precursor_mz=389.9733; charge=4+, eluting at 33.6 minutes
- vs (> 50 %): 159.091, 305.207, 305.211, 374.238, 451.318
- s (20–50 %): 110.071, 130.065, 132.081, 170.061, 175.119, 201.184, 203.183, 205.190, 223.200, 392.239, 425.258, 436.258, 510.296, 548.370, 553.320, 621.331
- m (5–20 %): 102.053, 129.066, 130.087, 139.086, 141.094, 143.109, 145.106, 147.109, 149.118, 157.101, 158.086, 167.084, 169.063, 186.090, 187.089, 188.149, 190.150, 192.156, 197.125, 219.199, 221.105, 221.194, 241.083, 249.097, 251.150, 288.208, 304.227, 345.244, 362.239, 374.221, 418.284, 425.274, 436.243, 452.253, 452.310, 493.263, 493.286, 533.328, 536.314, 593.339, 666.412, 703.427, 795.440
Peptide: [iTRAQ8plex]-SIQEELQHLR (90%)
PTMs: an iTRAQ 8-plex tag on the N-terminus
Calculated monoisotopic mass: 1555.8625 Da
Explained intensity: 17%
Protein: Plectin (PYGM, A0ABI7VTX6)
Residues: 1803-1812
Neutral mass: 1555.864 Da
Order taken from the database: I2-E4
Peak assignments: 175.12 (y1) | 288.21 (y2) | 425.26 (y3) | 553.32 (y4) | 666.41 (y5) | 795.44 (y6) | 392.24 (b1) | 110.07 (imm. H) | 305.21 (whole tag)

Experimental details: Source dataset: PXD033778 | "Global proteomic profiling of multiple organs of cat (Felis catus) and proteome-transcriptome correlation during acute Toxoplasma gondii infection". The material is from Felis catus. Recorded for this sample: time: 7 days post-infection. Proteolysis was carried out with trypsin. The peptides were measured on TripleTOF 5600.